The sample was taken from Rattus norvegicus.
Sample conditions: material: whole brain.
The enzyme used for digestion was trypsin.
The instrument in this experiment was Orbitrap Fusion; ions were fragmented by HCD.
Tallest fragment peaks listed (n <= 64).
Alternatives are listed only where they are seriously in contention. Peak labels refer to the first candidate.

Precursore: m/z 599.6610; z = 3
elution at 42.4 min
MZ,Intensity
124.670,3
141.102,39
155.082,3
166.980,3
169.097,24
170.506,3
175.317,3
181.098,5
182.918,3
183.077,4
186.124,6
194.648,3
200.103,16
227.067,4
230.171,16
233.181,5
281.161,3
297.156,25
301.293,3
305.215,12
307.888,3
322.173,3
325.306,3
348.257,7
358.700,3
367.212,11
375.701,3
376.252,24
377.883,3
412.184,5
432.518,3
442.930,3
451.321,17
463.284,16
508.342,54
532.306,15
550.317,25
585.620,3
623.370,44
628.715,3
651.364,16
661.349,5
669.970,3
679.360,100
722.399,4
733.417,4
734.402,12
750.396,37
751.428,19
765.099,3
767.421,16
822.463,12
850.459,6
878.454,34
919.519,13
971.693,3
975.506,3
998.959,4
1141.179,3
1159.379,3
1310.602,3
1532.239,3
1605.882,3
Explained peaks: {"451.321": "y(1) +K[+304.2071]", "508.342": "y(2) +G", "623.370": "y(3) +D", "751.428": "y(4) +Q", "822.463": "y(5) +A", "919.519": "y(6) +P", "376.252": "b(1) +[+304.2071]-A", "463.284": "b(2) +S", "550.317": "b(3) +S", "679.360": "b(4) +E", "750.396": "b(5) +A", "878.454": "b(6) +Q", "975.506": "b(7) +P", "733.417": "y(4)-H2O", "734.402": "y(4)-NH3", "367.212": "y(4)-H2O^2", "532.306": "b(3)-H2O", "661.349": "b(4)-H2O", "348.257": "a(1)", "651.364": "a(4)", "722.399": "a(5)", "850.459": "a(6)", "141.102": "internal-PA-CO", "169.097": "internal-PA", "200.103": "internal-AQ", "297.156": "internal-AQP", "412.184": "internal-PAQD", "305.215": "intact tag"}
First choice: [+304.2071]-ASSEAQPAQDGK[+304.2071]
Probability: 99%
Modifications: a TMTpro tag on the N-terminus and a TMTpro tag on K12; Chemical formula: C63[13C]14H127N17[15N]4O27; Calculated mass: 1795.9561 Da; Intensity explained: 81%; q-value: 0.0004; From protein: Calcium/calmodulin-dependent protein kinase type IV (Camk4, P13234); Precursor neutral mass: 1795.961 Da